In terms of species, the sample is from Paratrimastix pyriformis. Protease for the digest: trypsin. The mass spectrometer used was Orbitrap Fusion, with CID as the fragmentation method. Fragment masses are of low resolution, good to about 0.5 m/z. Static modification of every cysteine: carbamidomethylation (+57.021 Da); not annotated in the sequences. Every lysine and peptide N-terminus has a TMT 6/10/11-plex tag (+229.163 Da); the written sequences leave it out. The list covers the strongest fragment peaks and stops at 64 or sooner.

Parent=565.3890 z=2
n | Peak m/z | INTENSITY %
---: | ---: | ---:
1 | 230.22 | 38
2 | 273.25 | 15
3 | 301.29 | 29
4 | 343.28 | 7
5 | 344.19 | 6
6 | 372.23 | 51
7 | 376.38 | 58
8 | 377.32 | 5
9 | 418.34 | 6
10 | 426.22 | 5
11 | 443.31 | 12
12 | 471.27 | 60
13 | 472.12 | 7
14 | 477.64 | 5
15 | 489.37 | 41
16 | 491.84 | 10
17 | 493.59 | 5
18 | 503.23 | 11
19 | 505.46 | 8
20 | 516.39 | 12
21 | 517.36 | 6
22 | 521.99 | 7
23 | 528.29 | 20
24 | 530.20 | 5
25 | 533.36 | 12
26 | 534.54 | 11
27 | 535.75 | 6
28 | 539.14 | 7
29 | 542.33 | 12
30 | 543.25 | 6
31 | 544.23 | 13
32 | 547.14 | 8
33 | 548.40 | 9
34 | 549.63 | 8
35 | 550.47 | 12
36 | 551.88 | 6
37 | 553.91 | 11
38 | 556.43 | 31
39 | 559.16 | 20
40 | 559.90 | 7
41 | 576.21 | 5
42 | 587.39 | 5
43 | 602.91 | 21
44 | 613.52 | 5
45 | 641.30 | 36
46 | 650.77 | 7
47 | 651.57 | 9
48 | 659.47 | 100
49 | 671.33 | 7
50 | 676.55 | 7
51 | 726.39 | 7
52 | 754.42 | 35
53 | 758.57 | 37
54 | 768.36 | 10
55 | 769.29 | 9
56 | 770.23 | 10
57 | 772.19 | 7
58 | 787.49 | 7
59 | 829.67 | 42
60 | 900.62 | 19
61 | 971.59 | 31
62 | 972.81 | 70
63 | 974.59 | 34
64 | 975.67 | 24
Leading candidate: AAVGLLK (0.95)
Modified residues: only the fixed ones
Calculated monoisotopic mass: 1128.7636 Da
Error: -0.2 ppm
Matched intensity: 51%
Bond coverage: 6 of 6
Precursor neutral mass: 1128.763 Da
Residues the ladder does not order: none
Annotated peaks:
m/z 376.38: y1
m/z 489.37: y2
m/z 659.47: y4
m/z 758.57: y5
m/z 829.67: y6
m/z 301.29: b1
m/z 372.23: b2
m/z 471.27: b3
m/z 528.29: b4
m/z 641.30: b5
m/z 754.42: b6
m/z 273.25: a1
m/z 443.31: a3
m/z 613.52: a5
m/z 556.43: prec-H2O^2
m/z 377.32: y1 iso1
m/z 472.12: b3 iso1